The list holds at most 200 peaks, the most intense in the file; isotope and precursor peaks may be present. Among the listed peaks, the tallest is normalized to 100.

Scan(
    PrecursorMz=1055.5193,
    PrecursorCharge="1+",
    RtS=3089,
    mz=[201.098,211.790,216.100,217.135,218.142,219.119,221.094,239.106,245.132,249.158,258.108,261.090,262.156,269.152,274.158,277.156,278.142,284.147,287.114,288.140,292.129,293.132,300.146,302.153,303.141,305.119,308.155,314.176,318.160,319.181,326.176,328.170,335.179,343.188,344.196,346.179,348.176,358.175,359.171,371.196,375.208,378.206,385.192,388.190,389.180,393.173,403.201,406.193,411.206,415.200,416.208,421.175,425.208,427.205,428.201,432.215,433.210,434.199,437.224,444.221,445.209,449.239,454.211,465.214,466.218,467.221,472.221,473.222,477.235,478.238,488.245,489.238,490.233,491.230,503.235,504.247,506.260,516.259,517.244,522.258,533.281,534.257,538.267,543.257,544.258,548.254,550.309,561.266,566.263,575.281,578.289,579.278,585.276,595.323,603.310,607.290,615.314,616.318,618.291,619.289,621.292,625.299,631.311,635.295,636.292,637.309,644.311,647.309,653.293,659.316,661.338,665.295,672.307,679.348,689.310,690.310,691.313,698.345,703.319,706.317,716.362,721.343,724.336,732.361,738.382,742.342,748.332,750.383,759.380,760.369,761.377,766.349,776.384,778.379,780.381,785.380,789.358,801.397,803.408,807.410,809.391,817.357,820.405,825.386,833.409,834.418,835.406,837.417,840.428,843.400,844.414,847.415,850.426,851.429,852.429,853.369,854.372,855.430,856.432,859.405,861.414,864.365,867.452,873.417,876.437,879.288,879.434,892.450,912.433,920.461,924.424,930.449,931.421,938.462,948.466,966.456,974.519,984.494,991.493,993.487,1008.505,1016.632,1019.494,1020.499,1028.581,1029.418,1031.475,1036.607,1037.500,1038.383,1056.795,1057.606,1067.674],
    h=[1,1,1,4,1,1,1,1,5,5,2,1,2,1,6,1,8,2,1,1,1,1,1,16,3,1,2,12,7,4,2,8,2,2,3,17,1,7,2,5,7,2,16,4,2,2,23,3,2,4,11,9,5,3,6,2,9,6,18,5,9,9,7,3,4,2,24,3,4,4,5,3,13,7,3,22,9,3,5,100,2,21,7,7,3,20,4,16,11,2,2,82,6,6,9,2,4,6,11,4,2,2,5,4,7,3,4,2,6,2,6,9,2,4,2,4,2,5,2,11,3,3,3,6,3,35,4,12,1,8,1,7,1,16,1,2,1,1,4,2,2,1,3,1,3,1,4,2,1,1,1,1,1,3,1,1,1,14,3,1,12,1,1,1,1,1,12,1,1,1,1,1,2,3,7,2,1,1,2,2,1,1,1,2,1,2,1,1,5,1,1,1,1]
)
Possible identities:
  AELYGPFTSA - confident, 99%
Modified residues: none
Chemical formula: C49H70N10O16
Precursor mass error: +14.1 ppm
Intensity explained: 50%
Species: Homo sapiens
Observed mass: 1054.512 Da
Order not fixed by the main ion series: A1-E2
Annotation: internal-PF-28 (217.135), internal-PF-28 M+1 (218.142), internal-YG (221.094), internal-PF (245.132), internal-LY-28 (249.158), internal-LY (277.156), internal-GPF (302.153), b3 (314.176), internal-PFT-18 (328.170), internal-PFT (346.179), internal-ELY-18 (388.190), internal-GPFT (403.201), internal-ELY (406.193), y4 (425.208), internal-PFTS (433.210), a4 (449.239), internal-YGPF (465.214), b4 (477.235), y5-18 (504.247), a5 (506.260), y5 (522.258), b5 (534.257), y6-18 (561.266), y6 (579.278), a6 (603.310), b6 (631.311), y7-18 (724.336), y7 (742.342), a7 (750.383), b7-18 (760.369), b7-18 M+1 (761.377), b7 (778.379), y8-18 (837.417), a8 (851.429), a8 M+1 (852.429), y8 (855.430), y8 M+1 (856.432), b8-18 (861.414), b8 (879.434), a9 (938.462), b9 (966.456), prec-18 (1037.500)

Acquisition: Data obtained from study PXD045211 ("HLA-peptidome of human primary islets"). Sample from Homo sapiens. Sample conditions: material: pancreatic islets; clinical group: non-diabetic donor; treatment: none (untreated); extract: HLA class I-bound peptides (W6/32 immunoprecipitation). Digestion enzyme: none used. The peptides were measured on timsTOF SCP.